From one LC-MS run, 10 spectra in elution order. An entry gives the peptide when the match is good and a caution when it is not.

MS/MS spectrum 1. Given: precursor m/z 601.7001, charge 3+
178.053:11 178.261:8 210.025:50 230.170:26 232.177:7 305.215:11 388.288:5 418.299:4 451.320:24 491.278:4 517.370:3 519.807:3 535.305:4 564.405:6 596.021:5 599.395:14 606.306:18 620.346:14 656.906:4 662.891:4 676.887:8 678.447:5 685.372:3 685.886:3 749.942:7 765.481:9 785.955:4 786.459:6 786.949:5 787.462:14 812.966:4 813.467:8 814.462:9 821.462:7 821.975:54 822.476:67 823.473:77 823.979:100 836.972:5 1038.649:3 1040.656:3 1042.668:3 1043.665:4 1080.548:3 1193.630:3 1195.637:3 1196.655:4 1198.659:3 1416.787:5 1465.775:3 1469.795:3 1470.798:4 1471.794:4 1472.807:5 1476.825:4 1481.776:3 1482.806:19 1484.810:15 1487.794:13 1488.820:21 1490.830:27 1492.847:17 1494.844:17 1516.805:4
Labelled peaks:
451.320 y1
564.405 y2
678.447 y3
765.481 y4
599.395 y5++
656.906 y6++
491.278 b2
606.306 b3
519.807 b4++
620.346 b6++
676.887 b7++
596.021 p-NH3+++
305.215 cleaved tag
Top hit: (+304.21)-GEDK(+304.21)SNIK(+304.21) (prob. 0.90)
Modifications: a TMTpro tag on the N-terminus, a TMTpro tag on K4 and a TMTpro tag on K8
Precursor error: +3.6 ppm
Matched intensity: 15%
Bonds covered: 6 of 7
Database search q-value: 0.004
Neutral mass: 1802.078 Da

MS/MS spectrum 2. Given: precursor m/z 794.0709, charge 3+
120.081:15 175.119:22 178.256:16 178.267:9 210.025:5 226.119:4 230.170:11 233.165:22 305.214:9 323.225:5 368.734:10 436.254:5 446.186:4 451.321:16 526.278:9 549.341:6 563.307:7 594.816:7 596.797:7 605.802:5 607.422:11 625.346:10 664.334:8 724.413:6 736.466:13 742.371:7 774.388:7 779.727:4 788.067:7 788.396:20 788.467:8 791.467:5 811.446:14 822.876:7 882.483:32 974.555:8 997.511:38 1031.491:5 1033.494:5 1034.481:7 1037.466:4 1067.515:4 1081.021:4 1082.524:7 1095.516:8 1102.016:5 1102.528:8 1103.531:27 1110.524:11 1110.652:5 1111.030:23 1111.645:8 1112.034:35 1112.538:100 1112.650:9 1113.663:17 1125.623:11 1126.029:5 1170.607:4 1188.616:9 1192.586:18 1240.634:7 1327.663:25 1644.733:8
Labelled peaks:
175.119 y1
607.422 y2
736.466 y3
368.734 y3++
1188.616 y7
594.816 y7++
436.254 b1
549.341 b2
791.467 b4
1192.586 b7
1644.733 b11
1103.531 b13++
997.511 y5-NH3
1170.607 y7-H2O
788.067 p-H2O+++
788.396 p-NH3+++
305.214 cleaved tag
Top hit: (+304.21)-MLLEYTDSSYDEK(+304.21)R, carrying a sodium ion in place of a proton (+21.982 Da) at an undetermined site (prob. 0.90)
Protein match: Glutathione S-transferase Mu 1 (Gstm1, P10649)
Neutral mass: 2379.191 Da

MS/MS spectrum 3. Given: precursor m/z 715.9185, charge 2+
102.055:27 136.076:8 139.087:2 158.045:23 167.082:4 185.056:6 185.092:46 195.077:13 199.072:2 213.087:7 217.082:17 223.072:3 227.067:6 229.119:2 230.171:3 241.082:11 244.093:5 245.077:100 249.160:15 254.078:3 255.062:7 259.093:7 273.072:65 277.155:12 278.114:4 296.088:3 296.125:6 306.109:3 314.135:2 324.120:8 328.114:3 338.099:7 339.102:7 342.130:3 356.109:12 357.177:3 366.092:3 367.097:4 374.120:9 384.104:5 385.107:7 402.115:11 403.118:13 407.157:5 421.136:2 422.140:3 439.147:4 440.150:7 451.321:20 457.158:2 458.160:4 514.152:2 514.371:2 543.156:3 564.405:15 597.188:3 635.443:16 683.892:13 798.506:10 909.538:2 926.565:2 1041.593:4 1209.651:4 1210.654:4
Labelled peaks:
451.321 y1
564.405 y2
635.443 y3
798.506 y4
926.565 y5
1041.593 y6
277.155 b2
909.538 y5-NH3
249.160 a2
136.076 Y immonium
Top hit: YLLDQYALK(+304.21) (prob. 0.99)
Modifications: a TMTpro tag on K9
Precursor error: +5.8 ppm
Matched intensity: 17%
Bonds covered: 7 of 8
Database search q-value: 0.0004
Protein match: Myomesin 2 (Myom2, Q14BI5)
Neutral mass: 1429.822 Da

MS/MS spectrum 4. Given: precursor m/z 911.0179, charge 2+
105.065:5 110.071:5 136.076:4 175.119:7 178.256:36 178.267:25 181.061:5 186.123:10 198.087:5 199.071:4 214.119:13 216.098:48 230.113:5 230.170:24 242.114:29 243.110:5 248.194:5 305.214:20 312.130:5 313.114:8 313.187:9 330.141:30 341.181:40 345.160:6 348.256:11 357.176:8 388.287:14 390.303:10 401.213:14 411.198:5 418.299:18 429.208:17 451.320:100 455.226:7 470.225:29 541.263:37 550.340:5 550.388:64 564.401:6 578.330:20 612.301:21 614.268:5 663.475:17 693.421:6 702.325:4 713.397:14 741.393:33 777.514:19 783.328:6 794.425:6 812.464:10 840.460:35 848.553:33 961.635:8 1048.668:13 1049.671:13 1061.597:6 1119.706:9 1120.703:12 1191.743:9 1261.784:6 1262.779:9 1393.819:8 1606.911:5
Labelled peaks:
451.320 y1
550.388 y2
663.475 y3
777.514 y4
848.553 y5
961.635 y6
1048.668 y7
1119.706 y8
1261.784 y10
216.098 b2
330.141 b3
429.208 b4
702.325 b7
198.087 b2-H2O
199.071 b2-NH3
312.130 b3-H2O
313.114 b3-NH3
411.198 b4-H2O
401.213 a4
214.119 internal AAA
230.113 internal AAS
345.160 internal NVM
305.214 cleaved tag
1049.671 y7 isotope
1120.703 y8 isotope
1262.779 y10 isotope
Top hit: SQNVMAAASIANIVK(+304.21) (prob. 0.99)
Modifications: a TMTpro tag on K15
Precursor error: +3.4 ppm
Matched intensity: 47%
Bonds covered: 12 of 14
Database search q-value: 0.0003
Protein match: T-complex protein 1 subunit alpha (Tcp1, P11983)
Neutral mass: 1820.021 Da

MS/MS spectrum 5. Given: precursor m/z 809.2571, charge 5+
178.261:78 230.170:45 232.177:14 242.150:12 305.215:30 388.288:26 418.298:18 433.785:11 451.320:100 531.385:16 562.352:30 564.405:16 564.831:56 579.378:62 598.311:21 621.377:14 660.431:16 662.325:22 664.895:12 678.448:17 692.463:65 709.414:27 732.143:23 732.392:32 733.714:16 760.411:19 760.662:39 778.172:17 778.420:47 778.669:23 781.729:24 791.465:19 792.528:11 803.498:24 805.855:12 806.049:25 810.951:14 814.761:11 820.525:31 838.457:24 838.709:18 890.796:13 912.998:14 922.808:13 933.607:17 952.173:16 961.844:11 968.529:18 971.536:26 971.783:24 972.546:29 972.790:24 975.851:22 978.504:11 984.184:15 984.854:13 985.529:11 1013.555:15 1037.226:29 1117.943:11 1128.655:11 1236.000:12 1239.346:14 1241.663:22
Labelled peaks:
451.320 y1
579.378 y2
692.463 y3
820.525 y4
933.607 y5
912.998 y13++
433.785 b2++
1128.655 b4
564.831 b4++
621.377 b5++
664.895 b6++
952.173 b16+++
975.851 b17+++
1013.555 b18+++
1037.226 b19+++
562.352 y2-NH3
803.498 y4-NH3
805.855 p-NH3^5
305.215 cleaved tag
806.049 p-NH3^5 isotope
Top hit: (+304.21)-K(+304.21)EFDISQQNSK(+304.21)IEDEQALALQLQK(+304.21) with a sodium ion in place of a proton (+21.982 Da); the site is not settled (prob. 0.90)
Protein match: Myosin-6 (Myh6, Q02566)
Neutral mass: 4041.249 Da

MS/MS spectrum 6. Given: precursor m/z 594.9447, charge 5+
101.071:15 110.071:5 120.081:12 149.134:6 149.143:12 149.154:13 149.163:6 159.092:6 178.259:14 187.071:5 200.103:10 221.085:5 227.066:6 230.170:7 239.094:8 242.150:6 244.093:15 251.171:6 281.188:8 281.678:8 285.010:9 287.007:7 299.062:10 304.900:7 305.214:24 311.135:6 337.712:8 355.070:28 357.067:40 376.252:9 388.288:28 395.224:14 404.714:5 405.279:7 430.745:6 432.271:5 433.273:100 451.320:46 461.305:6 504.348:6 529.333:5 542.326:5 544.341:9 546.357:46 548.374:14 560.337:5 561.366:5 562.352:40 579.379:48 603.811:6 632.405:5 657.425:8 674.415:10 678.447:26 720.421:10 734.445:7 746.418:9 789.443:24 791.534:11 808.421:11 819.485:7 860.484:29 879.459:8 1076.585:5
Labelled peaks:
451.320 y1
579.379 y2
678.447 y3
791.534 y4
433.273 b1
546.357 b2
674.415 b3
789.443 b4
860.484 b5
561.366 y2-H2O
562.352 y2-NH3
281.678 y2-NH3++
529.333 b2-NH3
405.279 a1
187.071 internal DA
200.103 internal AQ
242.150 internal IQ
244.093 internal QD
504.348 internal K(+304.21)A
632.405 internal K(+304.21)AQ
808.421 internal DMEK(+304.21)
101.071 Q immonium
305.214 cleaved tag
Top hit: (+304.21)-QIQDAIDMEK(+304.21)AQQALVQK(+304.21) with an M+1 precursor (prob. 0.95)
Modifications: a TMTpro tag on the N-terminus, a TMTpro tag on K10 and a TMTpro tag on K18
Matched intensity: 56%
Bonds covered: 9 of 17
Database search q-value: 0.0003
Protein match: ATP synthase peripheral stalk subunit b, mitochondrial (Atp5pb, Q9CQQ7)
Neutral mass: 2969.687 Da (M+1 peak)

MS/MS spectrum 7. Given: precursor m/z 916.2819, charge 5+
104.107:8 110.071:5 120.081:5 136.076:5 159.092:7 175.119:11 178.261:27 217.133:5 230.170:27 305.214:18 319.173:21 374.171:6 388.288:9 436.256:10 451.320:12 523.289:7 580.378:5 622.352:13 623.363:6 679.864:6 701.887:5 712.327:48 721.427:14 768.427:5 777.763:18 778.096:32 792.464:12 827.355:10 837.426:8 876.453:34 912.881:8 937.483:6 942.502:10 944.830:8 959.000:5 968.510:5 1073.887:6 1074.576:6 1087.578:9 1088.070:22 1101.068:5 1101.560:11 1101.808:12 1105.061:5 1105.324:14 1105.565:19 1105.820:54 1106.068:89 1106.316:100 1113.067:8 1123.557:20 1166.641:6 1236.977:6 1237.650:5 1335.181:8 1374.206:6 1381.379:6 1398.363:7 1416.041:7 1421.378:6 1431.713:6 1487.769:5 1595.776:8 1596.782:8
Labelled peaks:
175.119 y1
319.173 y3
712.327 y6
827.355 y7
679.864 y9++
1487.769 y10
837.426 y11++
1123.557 y16++
942.502 y18+++
436.256 b1
523.289 b2
622.352 b3
721.427 b4
792.464 b5
701.887 b10++
876.453 b13++
777.763 b15+++
944.830 b19+++
968.510 b20+++
374.171 internal PFE
120.081 F immonium
136.076 Y immonium
159.092 W immonium
305.214 cleaved tag
778.096 b15+++ isotope
Top hit: (+304.21)-MSVVAPVREEYADFK(+304.21)PFEQAWEVK(+304.21)DTYEGSR with an M+1 precursor (prob. 0.99)
Modifications: a TMTpro tag on the N-terminus, a TMTpro tag on K15 and a TMTpro tag on K24
Matched intensity: 37%
Bonds covered: 16 of 30
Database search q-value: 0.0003
Protein match: Reticulon-4 (Rtn4, Q99P72)
Neutral mass: 4576.373 Da (M+1 peak)

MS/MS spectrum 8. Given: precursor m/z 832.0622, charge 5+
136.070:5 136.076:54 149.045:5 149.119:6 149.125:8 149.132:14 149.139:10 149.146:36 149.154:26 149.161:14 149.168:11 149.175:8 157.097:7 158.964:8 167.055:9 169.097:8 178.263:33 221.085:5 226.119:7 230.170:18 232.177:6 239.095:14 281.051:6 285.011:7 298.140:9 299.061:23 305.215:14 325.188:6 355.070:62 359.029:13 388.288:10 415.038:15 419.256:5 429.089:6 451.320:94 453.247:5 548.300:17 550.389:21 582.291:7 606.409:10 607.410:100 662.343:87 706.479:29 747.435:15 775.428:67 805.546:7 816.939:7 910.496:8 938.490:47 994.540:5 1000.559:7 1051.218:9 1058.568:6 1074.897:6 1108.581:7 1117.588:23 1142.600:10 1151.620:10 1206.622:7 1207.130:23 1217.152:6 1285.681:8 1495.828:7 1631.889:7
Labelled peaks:
451.320 y1
550.389 y2
607.410 y3
706.479 y4
805.546 y5
419.256 b2
548.300 b3
662.343 b4
775.428 b5
938.490 b6
747.435 a5
910.496 a6
157.097 internal VG
169.097 internal PA
226.119 internal PQ
298.140 internal PAE
325.188 internal PQV
453.247 internal PQVQ
582.291 internal PQVQE
136.076 Y immonium
305.215 cleaved tag
Top hit: (+304.21)-GGENIYPAELEDFFLK(+304.21)HPQVQEAQVVGVK(+304.21) with an M+2 precursor (prob. 0.80); something else (prob. 0.20)
Neutral mass: 4155.275 Da (M+2 peak)

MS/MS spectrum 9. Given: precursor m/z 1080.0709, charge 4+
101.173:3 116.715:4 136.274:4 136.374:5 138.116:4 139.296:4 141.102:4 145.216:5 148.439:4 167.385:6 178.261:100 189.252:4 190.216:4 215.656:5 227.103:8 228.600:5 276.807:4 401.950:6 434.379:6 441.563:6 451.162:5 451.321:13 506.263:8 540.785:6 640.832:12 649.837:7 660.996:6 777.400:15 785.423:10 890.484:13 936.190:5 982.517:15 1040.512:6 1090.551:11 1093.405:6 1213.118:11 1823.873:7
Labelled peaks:
451.321 y1
982.517 y15++
1090.551 y17++
785.423 b5
506.263 b7++
649.837 b10++
777.400 b13++
890.484 b15++
640.832 b10-H2O++
Top hit: (+304.21)-AQGSHPELSSPASILIMLTDGEPTEGETDRSQILK(+304.21) with an M+1 precursor (prob. 0.60); something else (prob. 0.40)
Neutral mass: 4316.254 Da (M+1 peak)

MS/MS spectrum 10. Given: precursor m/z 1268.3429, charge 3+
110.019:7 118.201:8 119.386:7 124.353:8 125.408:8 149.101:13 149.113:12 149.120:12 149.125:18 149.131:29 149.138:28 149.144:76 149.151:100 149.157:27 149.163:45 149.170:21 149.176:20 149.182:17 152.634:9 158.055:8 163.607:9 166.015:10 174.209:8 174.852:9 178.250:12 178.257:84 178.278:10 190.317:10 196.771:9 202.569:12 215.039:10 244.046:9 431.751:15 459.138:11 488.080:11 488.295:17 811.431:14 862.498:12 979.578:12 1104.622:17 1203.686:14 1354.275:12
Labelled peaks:
862.498 b5
Top hit: (+304.21)-VVPDFIC(+57.02)QGGDITK(+304.21)YNGTGGQSIYGDK(+304.21) with an M+1 precursor (prob. 0.50); (+304.21)-VVPDFIC(+57.02)QGGDITK(+304.21)YN(+0.98)GTGGQSIYGDK(+304.21) (prob. 0.05); something else (prob. 0.45)
A deamidated peptide is hard to tell from a heavier isotope of the unmodified one.
Neutral mass: 3802.007 Da (M+1 peak)

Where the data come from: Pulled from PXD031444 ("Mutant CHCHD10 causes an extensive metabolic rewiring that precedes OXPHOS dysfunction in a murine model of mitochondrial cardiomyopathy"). In terms of species, the sample is from Mus musculus. Sample conditions: material: heart. Protein cleavage by trypsin. The mass spectrometer used was Orbitrap Fusion Lumos, with HCD as the fragmentation method.